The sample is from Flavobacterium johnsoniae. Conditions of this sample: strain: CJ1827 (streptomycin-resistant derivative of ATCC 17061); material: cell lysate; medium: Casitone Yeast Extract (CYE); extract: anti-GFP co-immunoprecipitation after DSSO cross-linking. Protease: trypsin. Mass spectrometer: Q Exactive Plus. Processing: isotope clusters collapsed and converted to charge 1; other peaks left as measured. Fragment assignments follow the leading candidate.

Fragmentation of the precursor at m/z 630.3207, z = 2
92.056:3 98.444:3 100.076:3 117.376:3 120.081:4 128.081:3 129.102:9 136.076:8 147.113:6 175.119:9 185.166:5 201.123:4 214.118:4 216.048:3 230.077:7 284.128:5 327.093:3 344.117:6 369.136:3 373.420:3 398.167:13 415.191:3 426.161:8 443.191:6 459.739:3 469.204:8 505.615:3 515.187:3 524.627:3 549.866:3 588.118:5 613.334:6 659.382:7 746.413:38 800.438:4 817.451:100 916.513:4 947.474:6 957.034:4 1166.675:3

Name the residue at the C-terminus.
Arginine (R)

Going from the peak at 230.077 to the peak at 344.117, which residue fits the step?
Observed 114.040, residue mass 114.043, matched to asparagine (N).

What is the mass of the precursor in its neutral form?
From (m/z − 1.00728) × 2 we get 1258.627 Da.

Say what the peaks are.
175.119 [y1], 214.118 [internal-NV], 230.077 [b3], 327.093 [b4-17], 344.117 [b4], 415.191 [a5], 426.161 [b5-17], 443.191 [b5], 659.382 [y6], 746.413 [y7], 817.451 [y8], 916.513 [y9]

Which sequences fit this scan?
GGDNVASNSGILR, probability 0.99

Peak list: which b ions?
b3, b4 and b5.

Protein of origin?
T9SS C-terminal target domain-containing protein (SAMN05444388_108162, A0A1M6PPE8), residues 164 to 176; the same sequence is also encoded elsewhere (other genes: 1).

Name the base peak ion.
The identity of the m/z 817.451 peak is y8: the last 8 residues (ASNSGILR), charge 1+.

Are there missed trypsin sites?
None.